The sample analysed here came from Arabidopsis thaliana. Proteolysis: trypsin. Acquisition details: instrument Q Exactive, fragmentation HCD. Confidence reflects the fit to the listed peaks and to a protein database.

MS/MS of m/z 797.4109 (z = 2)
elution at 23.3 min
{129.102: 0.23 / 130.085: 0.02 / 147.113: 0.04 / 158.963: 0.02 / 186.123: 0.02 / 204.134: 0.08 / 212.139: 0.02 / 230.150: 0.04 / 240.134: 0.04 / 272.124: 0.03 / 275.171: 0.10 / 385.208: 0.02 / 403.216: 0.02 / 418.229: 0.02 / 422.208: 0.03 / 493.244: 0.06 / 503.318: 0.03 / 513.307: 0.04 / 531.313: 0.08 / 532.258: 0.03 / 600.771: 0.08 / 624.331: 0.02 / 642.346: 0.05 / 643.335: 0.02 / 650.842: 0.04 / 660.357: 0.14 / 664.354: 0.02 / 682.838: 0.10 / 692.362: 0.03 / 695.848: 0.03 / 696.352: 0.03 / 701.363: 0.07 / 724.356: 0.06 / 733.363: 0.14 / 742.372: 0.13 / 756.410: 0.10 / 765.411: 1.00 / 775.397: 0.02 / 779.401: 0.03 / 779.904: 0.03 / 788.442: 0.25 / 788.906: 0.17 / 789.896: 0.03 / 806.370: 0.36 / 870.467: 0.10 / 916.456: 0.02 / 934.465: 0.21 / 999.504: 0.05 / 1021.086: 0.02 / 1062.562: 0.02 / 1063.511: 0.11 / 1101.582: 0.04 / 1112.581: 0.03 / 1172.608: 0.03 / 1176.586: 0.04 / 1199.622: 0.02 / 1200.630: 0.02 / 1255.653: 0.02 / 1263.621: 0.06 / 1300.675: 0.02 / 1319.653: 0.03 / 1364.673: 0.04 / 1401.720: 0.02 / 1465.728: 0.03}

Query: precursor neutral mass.
Taking the proton mass 1.00728 off the m/z and then multiplying by 2 gives 1592.807 Da.

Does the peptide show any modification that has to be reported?
Yes. To report: oxidation on M12.

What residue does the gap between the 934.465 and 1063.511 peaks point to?
For a gap of 129.046, the match is glutamate (E), with residue mass 129.043.

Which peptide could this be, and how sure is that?
KTTSLEKPSEAM[+15.9949]AGK
Estimated probability: 99%

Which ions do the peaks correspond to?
[(147.113, "y1"), (204.134, "y2"), (275.171, "y3"), (422.208, "y4"), (493.244, "y5"), (806.370, "y8"), (934.465, "y9"), (1063.511, "y10"), (532.258, "y10²⁺"), (1176.586, "y11"), (1263.621, "y12"), (1364.673, "y13"), (682.838, "y13²⁺"), (1465.728, "y14"), (733.363, "y14²⁺"), (230.150, "b2"), (418.229, "b4"), (531.313, "b5"), (660.357, "b6"), (788.442, "b7"), (1101.582, "b10"), (1172.608, "b11"), (1319.653, "b12"), (695.848, "b13²⁺"), (724.356, "b14²⁺"), (129.102, "y1-H2O"), (130.085, "y1-NH3"), (186.123, "y2-H2O"), (742.372, "y8-CH4SO"), (870.467, "y9-CH4SO"), (916.456, "y9-H2O"), (999.504, "y10-CH4SO"), (1199.622, "y12-CH4SO"), (1300.675, "y13-CH4SO"), (650.842, "y13-CH4SO²⁺"), (1401.720, "y14-CH4SO"), (701.363, "y14-CH4SO²⁺"), (212.139, "b2-H2O"), (513.307, "b5-H2O"), (642.346, "b6-H2O"), (643.335, "b6-NH3"), (1255.653, "b12-CH4SO"), (503.318, "a5"), (765.411, "prec-CH4SO²⁺"), (788.906, "prec-NH3²⁺"), (403.216, "TTSL internal"), (696.352, "b13²⁺+i"), (1200.630, "y12-CH4SO+i")]

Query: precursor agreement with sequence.
The error is -0.5 ppm relative to the theoretical m/z of 797.4113.

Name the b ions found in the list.
b2, b4, b5, b6, b7, b10, b11, b12, b13 and b14.

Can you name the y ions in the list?
y1, y2, y3, y4, y5, y8, y9, y10, y11, y12, y13 and y14.

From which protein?
DEK domain-containing chromatin-associated protein 3 (DEK3, Q9SUA1), residues 15 to 29 (shared; other genes: 3).